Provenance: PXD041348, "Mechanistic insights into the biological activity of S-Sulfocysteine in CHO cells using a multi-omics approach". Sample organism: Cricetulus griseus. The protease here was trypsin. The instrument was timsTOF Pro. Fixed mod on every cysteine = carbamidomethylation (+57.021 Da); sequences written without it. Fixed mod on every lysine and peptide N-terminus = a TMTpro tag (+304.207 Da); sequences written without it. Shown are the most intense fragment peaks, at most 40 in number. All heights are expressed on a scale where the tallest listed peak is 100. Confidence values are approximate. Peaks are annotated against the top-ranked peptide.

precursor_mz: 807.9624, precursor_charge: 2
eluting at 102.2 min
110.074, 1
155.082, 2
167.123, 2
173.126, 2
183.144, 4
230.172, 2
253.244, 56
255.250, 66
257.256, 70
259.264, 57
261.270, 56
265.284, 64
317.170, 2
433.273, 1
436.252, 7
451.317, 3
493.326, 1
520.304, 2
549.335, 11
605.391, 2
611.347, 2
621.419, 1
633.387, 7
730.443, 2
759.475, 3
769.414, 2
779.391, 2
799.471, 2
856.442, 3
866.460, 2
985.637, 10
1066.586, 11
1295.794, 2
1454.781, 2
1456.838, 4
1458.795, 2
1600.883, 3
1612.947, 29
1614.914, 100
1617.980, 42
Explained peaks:
451.317 → y_1+
611.347 → y_2+
769.414 → y_4+
856.442 → y_5+
1066.586 → y_7+
436.252 → b_1+
549.335 → b_2+
759.475 → b_4+
1614.914 → parent+
Putative peptide: MLPISGTCK
Match confidence: 90%
PTMs: only the fixed ones
Calculated monoisotopic mass: 1613.9130 Da
Precursor mass error: -1.7 ppm
Intensity explained: 22%
Measured neutral mass: 1613.910 Da
Order not shown by the fragments: P3-I4, G6-T7